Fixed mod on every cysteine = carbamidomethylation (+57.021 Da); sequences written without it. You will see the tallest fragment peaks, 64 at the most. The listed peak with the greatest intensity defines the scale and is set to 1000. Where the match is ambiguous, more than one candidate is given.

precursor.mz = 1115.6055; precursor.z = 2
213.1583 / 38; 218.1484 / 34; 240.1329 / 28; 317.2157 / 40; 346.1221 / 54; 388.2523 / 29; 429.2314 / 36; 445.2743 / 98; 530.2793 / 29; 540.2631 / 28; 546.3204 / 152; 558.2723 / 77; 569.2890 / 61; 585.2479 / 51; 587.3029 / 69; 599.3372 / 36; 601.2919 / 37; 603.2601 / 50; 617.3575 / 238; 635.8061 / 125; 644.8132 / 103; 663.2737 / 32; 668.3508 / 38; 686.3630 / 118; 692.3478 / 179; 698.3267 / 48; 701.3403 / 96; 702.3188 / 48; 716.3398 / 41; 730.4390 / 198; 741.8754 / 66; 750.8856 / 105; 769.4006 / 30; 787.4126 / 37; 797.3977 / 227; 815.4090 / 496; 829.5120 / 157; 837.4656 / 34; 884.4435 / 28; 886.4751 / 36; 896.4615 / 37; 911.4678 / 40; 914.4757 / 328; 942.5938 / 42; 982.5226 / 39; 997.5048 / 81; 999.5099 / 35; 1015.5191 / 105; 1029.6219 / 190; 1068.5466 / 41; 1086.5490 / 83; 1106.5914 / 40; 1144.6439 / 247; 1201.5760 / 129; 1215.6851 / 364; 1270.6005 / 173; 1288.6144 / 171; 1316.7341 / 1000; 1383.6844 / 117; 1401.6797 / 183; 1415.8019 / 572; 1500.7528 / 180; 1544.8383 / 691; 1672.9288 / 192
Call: VLTDEKEVTADSIVIATGAVAK [99%]
Mods: none | Precursor error: -6.3 ppm | Intensity explained: 89% | Cleavages seen: 18 of 21 | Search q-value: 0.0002 | Observed mass: 2229.196 Da | Residues the ladder does not order: V1-L2, T3-D4, A21-K22
Peak annotations:
213.1583 / 38 b2; 218.1484 / 34 y2; 240.1329 / 28 n/a; 317.2157 / 40 y3; 346.1221 / 54 int TDE; 388.2523 / 29 y4; 429.2314 / 36 b4; 445.2743 / 98 y5; 530.2793 / 29 a5; 540.2631 / 28 b5-H2O; 546.3204 / 152 y6; 558.2723 / 77 b5; 569.2890 / 61 n/a; 585.2479 / 51 n/a; 587.3029 / 69 n/a; 599.3372 / 36 y13-H2O 2+; 601.2919 / 37 b11 2+; 603.2601 / 50 n/a; 617.3575 / 238 y7; 635.8061 / 125 b12-H2O 2+; 644.8132 / 103 b12 2+; 663.2737 / 32 n/a; 668.3508 / 38 b6-H2O; 686.3630 / 118 b6; 692.3478 / 179 b13-H2O 2+; 698.3267 / 48 n/a; 701.3403 / 96 n/a; 702.3188 / 48 n/a; 716.3398 / 41 n/a; 730.4390 / 198 y8; 741.8754 / 66 b14-H2O 2+; 750.8856 / 105 b14 2+; 769.4006 / 30 n/a; 787.4126 / 37 a7; 797.3977 / 227 b7-H2O; 815.4090 / 496 b7; 829.5120 / 157 y9; 837.4656 / 34 n/a; 884.4435 / 28 n/a; 886.4751 / 36 a8; 896.4615 / 37 b8-H2O; 911.4678 / 40 n/a; 914.4757 / 328 b8; 942.5938 / 42 y10; 982.5226 / 39 n/a; 997.5048 / 81 b9-H2O; 999.5099 / 35 n/a; 1015.5191 / 105 b9; 1029.6219 / 190 y11; 1068.5466 / 41 b10-H2O; 1086.5490 / 83 b10; 1106.5914 / 40 parent-H2O 2+; 1144.6439 / 247 y12; 1201.5760 / 129 b11; 1215.6851 / 364 y13; 1270.6005 / 173 b12-H2O; 1288.6144 / 171 b12; 1316.7341 / 1000 y14; 1383.6844 / 117 b13-H2O; 1401.6797 / 183 n/a; 1415.8019 / 572 y15; 1500.7528 / 180 b14; 1544.8383 / 691 y16; 1672.9288 / 192 y17

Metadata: organism=Polytomella sp. SAG 198.80. Sample conditions: strain: SAG 198.80; material: cells; medium: HAP medium with acetate (1 gC/L); time: exponential growth phase. Proteins were cut into peptides with trypsin. Instrument used: Q Exactive HF.